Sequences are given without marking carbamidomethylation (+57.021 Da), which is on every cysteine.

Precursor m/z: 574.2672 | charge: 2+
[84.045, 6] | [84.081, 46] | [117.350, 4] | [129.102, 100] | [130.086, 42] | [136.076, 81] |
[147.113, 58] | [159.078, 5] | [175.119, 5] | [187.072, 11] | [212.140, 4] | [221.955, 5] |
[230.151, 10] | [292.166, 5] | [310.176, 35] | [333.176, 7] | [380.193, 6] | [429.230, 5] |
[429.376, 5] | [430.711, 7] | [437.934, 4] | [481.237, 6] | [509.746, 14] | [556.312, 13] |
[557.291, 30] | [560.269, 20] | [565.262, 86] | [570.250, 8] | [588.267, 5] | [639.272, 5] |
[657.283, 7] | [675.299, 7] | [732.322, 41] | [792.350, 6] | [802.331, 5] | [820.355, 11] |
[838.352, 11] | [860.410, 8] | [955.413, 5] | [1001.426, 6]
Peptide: EGTKGDSYYK
Assignment confidence: almost certain
Modified residues: none
Precursor error: +0.5 ppm
Cleavages seen: 8 of 9
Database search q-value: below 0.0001
Order not fixed by the main ion series: G5-D6
Ion assignments: 129.102: y1-18, 565.262: precursor-18^2, 136.076: Y immonium, 147.113: y1, 84.081: K-17 immonium, 130.086: y1-17, 732.322: y6, 310.176: y2, 560.269: y4, 509.746: y9^2, 838.352: b8, 187.072: b2, 820.355: b8-18, 230.151: int. TK, 570.250: b6-18, 860.410: y7, 430.711: y7^2, 657.283: b7-18, 675.299: b7, 481.237: y8^2, 1001.426: b9, 84.045: E-18 immonium, 159.078: a2, 588.267: b6, 292.166: y2-18, 212.140: int. TK-18

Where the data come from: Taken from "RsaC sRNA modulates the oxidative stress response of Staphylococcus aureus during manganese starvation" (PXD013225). Taxonomy: Staphylococcus aureus. Sample conditions: material: cytoplasmic proteins; method: label-free nanoLC-MS/MS. Enzyme used for proteolysis: trypsin.